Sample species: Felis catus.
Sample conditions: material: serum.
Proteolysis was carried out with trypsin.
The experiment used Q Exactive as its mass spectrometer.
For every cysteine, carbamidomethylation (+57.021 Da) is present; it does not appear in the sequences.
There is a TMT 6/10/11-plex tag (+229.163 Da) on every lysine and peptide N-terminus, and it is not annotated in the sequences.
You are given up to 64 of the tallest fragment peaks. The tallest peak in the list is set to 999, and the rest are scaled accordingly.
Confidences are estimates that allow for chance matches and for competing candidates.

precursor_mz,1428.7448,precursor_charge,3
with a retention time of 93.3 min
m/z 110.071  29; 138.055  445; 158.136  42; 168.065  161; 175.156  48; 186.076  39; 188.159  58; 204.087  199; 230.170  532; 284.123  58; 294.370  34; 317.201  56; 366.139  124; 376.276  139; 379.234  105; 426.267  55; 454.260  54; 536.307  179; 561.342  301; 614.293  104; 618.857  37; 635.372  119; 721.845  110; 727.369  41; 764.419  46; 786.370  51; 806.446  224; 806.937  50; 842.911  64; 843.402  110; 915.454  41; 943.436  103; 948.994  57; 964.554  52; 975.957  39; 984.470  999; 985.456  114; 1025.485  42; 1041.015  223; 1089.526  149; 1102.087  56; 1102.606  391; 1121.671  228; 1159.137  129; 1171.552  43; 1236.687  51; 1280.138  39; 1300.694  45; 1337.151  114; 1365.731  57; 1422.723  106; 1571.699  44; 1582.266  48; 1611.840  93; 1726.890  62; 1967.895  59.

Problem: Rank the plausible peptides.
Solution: SHCISEVERDELPADLPPLAVDFVEDKEVCK (99%)

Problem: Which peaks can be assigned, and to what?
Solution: 984.47: b15 2+ | 230.17: intact tag | 1102.61: y15 2+ | 561.34: y5 2+ | 1121.67: y5 | 806.45: y9 2+ | 1041.02: b16 2+ | 536.31: y2 | 1089.53: b17 2+ | 376.28: y1 | 1159.14: y16 2+ | 635.37: y3 | 1337.15: b22 2+ | 721.85: b10 2+ | 1422.72: parent-H2O 3+ | 379.23: internal PPLA | 614.29: b3 | 943.44: b6 | 842.91: b12 2+ | 1726.89: y10 | 1967.90: b15 | 284.12: internal PAD | 1365.73: y7 | 948.99: y12 2+ | 317.20: b1 | 426.27: a2 | 454.26: b2 | 786.37: b11 2+ | 1236.69: y6 | 1582.27: b26 2+ | 764.42: y4 | 1300.69: y19 2+ | 1171.55: b8 | 727.37: b4 | 915.45: a6 | 975.96: b15-NH3 2+ | 618.86: y6 2+ | 110.07: H immonium

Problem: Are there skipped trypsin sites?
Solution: The peptide has 2, after R9 and K27.

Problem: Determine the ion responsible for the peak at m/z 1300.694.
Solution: m/z 1300.694 is labelled y19 2+, which refers to the last 19 residues (PADLPPLAVDFVEDKEVCK), charge 2+.